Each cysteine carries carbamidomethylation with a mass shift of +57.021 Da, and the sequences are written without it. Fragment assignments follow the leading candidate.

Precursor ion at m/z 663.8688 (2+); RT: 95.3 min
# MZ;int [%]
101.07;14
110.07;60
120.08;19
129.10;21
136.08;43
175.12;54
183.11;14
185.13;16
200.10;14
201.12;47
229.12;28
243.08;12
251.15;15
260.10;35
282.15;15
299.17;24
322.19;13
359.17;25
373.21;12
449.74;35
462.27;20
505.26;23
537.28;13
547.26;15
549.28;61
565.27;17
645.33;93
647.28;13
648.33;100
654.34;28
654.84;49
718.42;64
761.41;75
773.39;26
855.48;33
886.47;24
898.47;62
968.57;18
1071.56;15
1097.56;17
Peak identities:
m/z 110.07: immonium H
m/z 136.08: immonium Y
m/z 175.12: y1
m/z 260.10: b2
m/z 359.17: b3
m/z 718.42: y6
m/z 855.48: y7
m/z 968.57: y8
Plausible peptides:
- GW[Oxidation]VIHPLGLYR	0.75
Measured neutral mass: 1325.723 Da

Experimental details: Sample from Mus musculus. Experimental condition: genotype: wild type; material: lung; extract: integral membrane fraction (carbonate-extracted); time: adult. The digesting enzyme was trypsin.